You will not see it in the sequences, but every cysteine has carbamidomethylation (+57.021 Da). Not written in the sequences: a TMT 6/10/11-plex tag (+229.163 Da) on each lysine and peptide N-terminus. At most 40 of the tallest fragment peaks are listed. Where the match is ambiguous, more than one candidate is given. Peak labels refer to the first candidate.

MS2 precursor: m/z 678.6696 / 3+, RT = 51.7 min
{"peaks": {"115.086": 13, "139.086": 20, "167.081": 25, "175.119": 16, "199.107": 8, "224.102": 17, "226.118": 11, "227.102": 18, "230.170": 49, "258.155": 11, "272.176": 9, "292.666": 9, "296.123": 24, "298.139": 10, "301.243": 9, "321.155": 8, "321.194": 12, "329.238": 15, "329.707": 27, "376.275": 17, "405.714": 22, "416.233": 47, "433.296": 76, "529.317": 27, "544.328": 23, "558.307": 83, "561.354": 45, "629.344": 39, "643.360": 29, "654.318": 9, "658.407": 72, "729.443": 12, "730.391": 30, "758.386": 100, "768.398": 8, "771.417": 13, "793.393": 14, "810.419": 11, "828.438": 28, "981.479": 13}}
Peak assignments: {"b5": 758.386, "b3": 558.307, "y2": 433.296, "y4": 658.407, "cleaved tag": 230.170, "y3": 561.354, "b4": 629.344, "a5": 730.391, "y4^2": 329.707, "y3-NH3": 544.328, "int EP": 227.102, "y1": 376.275, "b1": 329.238, "b8-H3PO4": 981.479, "y5": 729.443, "y4-NH3^2": 321.194, "int PQ": 226.118, "int AEP": 298.139, "a1": 301.243, "int EP-CO": 199.107}
Interpretation: VNDAEPGS(+79.97)PEAPQGK
Estimated confidence: secure
Modifications: phosphorylation on S8
Theoretical neutral mass: 2032.9872 Da
Explained intensity: 65%
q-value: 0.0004
Order taken from the database: N2-D3, P6-E10

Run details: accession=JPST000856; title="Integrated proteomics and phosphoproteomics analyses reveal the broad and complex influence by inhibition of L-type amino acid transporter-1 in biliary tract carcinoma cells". The sample is from Homo sapiens. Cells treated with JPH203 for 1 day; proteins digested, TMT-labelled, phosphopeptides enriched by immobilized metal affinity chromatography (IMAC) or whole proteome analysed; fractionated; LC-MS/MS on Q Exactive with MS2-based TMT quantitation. The sample: strain: HuCCT1; material: biliary tract cancer cells; extract: IMAC phosphopeptide enrichment. The peptides come from proteins digested with trypsin. Recorded on Q Exactive.